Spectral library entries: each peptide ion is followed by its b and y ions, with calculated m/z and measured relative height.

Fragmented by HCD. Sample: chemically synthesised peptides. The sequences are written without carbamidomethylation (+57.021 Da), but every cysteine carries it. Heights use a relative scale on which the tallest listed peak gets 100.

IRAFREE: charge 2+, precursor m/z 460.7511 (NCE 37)
148.060 23 y1
270.192 17 b2
322.703 26 b5(2+)
387.224 9 b6(2+)
404.209 21 y6(2+)
488.298 19 b4
580.273 26 y4
651.310 100 y5

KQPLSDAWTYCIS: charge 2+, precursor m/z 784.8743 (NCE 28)
106.050 7 y1
219.134 86 y2
257.161 35 b2
379.165 71 y3
463.740 19 b8(2+)
467.298 32 b4
514.264 54 b9(2+)
542.228 14 y4
554.330 12 b5
595.796 11 b10(2+)
669.357 19 b6
675.811 36 b11(2+)
732.353 16 b12(2+)
740.394 47 b7
829.355 11 y6
926.473 90 b8
1027.521 100 b9
1190.584 81 b10
1312.588 8 y11
1350.615 58 b11

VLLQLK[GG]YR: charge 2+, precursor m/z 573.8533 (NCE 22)
213.160 71 b2
326.244 23 b3
338.182 23 y2
454.302 22 b4
467.777 100 y6(2+)
524.319 38 y7(2+)
567.386 22 b5
580.320 54 y3
693.404 56 y4
809.524 19 b6
821.463 86 y5
934.547 93 y6
972.588 18 b7